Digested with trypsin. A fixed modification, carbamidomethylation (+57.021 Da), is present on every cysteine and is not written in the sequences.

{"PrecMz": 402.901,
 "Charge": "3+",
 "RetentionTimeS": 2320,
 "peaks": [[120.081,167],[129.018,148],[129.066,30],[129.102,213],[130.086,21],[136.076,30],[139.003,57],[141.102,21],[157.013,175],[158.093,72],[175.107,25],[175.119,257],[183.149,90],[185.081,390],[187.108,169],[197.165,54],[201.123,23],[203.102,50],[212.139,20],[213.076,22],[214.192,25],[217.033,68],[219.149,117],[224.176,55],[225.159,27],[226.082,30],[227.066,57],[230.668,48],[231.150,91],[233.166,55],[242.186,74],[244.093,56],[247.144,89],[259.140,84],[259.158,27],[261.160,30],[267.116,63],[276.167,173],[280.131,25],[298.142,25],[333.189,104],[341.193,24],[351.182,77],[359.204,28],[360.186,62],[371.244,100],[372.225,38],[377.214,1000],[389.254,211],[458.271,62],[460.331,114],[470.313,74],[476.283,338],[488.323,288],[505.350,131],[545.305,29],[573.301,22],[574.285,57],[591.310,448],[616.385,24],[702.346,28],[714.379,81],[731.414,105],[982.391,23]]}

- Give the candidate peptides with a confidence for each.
  KLFVQDVTTR
Certainty: confident

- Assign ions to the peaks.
  - Imm-F, 120.081
- y(1)-NH3, 158.093
- internal-TT-CO, 175.107
- y(1), 175.119
- internal-VT, 201.123
- internal-TT, 203.102
- a(2), 214.192
- internal-FV-CO, 219.149
- b(2)-H2O, 224.176
- b(2)-NH3, 225.159
- internal-LF-CO, 233.166
- b(2), 242.186
- internal-QD, 244.093
- internal-FV, 247.144
- y(2)-NH3, 259.140
- internal-LF, 261.160
- y(2), 276.167
- y(6)-H2O++, 351.182
- y(3)-H2O, 359.204
- y(6)++, 360.186
- b(3)-H2O, 371.244
- b(3)-NH3, 372.225
- y(3), 377.214
- b(3), 389.254
- y(4)-H2O, 458.271
- a(4), 460.331
- b(4)-H2O, 470.313
- y(4), 476.283
- b(4), 488.323
- y(5)-H2O, 573.301
- y(5)-NH3, 574.285
- y(5), 591.310
- b(5), 616.385
- y(6)-NH3, 702.346
- b(6)-NH3, 714.379
- b(6), 731.414

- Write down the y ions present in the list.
  y1, y2, y3, y4, y5 and y6.